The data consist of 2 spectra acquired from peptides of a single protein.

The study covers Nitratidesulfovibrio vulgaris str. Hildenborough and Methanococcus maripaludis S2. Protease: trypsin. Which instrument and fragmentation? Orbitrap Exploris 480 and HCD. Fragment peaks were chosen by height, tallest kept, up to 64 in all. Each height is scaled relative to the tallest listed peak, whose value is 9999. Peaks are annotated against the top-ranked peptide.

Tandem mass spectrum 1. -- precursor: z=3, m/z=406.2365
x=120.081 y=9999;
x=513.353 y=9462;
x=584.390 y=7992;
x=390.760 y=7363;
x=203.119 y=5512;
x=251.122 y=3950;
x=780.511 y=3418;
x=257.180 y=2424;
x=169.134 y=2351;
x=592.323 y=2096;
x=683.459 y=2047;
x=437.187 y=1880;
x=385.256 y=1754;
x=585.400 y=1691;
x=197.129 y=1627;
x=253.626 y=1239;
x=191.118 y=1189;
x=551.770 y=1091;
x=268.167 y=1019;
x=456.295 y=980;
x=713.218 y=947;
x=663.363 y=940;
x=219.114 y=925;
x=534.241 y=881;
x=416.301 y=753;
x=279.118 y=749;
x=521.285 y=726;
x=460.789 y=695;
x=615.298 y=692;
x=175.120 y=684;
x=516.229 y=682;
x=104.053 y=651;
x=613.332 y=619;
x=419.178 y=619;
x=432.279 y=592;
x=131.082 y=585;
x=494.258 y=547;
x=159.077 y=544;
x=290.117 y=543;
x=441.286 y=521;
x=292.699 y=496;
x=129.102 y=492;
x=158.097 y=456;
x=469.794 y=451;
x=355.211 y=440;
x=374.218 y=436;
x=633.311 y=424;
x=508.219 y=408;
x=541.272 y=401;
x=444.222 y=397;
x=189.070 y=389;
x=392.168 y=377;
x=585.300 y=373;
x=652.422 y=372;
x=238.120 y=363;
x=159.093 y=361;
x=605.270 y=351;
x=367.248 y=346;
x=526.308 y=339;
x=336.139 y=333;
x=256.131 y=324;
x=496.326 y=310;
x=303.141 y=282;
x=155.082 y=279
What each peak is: y3 (416.301), y4 (513.353), y4^2 (257.180), y5 (584.390), y5^2 (292.699), y6 (683.459), y7 (780.511), y7^2 (390.760), y8^2 (441.286), y9^2 (469.794), b2 (279.118), b3 (336.139), b4 (437.187), b5 (534.241), b6 (633.311), y1-18 (129.102), y4-17 (496.326), y8-18^2 (432.279), y9-18^2 (460.789), y10-18^2 (526.308), b4-18 (419.178), b5-18 (516.229), b6-18 (615.298), a2 (251.122), int(GT-28) (131.082), int(GT) (159.077), int(PV-28) (169.134), int(MG) (189.070), int(PV) (197.129), int(GTP-18) (238.120), int(GTP) (256.131), int(PVA) (268.167), int(MGT) (290.117), int(PIR) (367.248), imm. M (104.053), imm. F (120.081)
Interpretation: FMGTPVAPIRK
Chance of being right: 0.99

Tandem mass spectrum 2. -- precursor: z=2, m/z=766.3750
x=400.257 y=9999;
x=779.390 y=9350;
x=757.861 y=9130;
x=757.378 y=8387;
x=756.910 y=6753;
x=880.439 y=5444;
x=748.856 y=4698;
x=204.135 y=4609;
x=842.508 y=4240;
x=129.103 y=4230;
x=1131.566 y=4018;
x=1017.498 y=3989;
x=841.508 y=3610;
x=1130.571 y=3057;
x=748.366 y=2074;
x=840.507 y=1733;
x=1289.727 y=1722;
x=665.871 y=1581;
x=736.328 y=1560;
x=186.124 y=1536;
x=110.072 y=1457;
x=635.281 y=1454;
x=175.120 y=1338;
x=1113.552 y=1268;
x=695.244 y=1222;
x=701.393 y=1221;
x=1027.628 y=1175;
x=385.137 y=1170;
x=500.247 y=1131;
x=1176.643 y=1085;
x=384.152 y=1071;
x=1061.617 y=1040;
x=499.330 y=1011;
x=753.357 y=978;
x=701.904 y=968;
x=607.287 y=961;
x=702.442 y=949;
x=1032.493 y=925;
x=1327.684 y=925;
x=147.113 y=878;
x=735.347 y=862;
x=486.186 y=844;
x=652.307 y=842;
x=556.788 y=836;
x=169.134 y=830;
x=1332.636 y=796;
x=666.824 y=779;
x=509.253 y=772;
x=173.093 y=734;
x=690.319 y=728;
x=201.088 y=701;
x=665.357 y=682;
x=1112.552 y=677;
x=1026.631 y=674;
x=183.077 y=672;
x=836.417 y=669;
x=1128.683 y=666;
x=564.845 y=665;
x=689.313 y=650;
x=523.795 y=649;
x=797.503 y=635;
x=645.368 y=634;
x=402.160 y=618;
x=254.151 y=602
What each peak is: y1 (175.120), y6 (779.390), y7 (880.439), y8 (1017.498), y8^2 (509.253), y11 (1332.636), y11^2 (666.824), b4 (402.160), b6 (652.307), b7 (753.357), y8-18^2 (500.247), y9-17 (1113.552), y9-18^2 (556.788), b2-17 (183.077), b4-18 (384.152), b4-17 (385.137), b6-17 (635.281), b7-18 (735.347), b7-17 (736.328), precursor-17^2 (757.861), imm. H (110.072)
Interpretation: QASDLHTPMFTQR
Chance of being right: 0.99
Probably co-isolated: KILDTYANIRPVK, 2+, precursor 765.96. Ions: y1 (147.113), y7 (797.503), y9 (1061.617), y10 (1176.643), y11 (1289.727)

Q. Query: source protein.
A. Aminotransferase, classes I and II (DVU_2364, Q729I6, Nitratidesulfovibrio vulgaris).

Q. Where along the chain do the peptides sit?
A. FMGTPVAPIRK (206-216), QASDLHTPMFTQR (256-268).

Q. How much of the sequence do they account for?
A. The peptides include 24 of the 388 residues of the protein (6%).